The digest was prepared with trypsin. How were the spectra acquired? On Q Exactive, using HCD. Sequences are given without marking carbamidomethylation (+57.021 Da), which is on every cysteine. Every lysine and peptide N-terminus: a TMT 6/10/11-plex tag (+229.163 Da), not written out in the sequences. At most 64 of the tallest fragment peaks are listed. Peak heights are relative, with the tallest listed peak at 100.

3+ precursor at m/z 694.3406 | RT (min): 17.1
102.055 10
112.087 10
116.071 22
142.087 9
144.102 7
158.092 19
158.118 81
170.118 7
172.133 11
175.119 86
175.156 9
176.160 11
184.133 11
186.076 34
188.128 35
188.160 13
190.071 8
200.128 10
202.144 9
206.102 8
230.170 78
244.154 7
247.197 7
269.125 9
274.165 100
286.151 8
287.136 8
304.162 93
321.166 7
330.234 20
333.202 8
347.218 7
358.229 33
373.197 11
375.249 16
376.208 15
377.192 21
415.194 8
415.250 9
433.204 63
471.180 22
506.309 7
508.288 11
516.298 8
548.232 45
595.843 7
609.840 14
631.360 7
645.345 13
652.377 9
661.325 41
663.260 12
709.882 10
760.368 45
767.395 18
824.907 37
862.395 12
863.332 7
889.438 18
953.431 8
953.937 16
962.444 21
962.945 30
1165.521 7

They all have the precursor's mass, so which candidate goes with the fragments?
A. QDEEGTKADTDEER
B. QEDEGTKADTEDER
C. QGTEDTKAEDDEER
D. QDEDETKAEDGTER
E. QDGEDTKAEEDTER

C, that is, QGTEDTKAEDDEER.

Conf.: high, 99%
Fragment assignments:
102.055: immonium E
112.087: immonium R-NH3
158.092: y1-NH3
175.119: y1
230.170: whole tag
286.151: y2-H2O
287.136: y2-NH3
304.162: y2
330.234: a1
358.229: b1
415.194: y3-H2O
415.250: b2
433.204: y3
516.298: b3
548.232: y4
609.840: b7²⁺
645.345: b4
661.325: y9²⁺
663.260: y5
709.882: b9²⁺
760.368: b5
767.395: b10²⁺
824.907: b11²⁺
862.395: y13²⁺
863.332: y7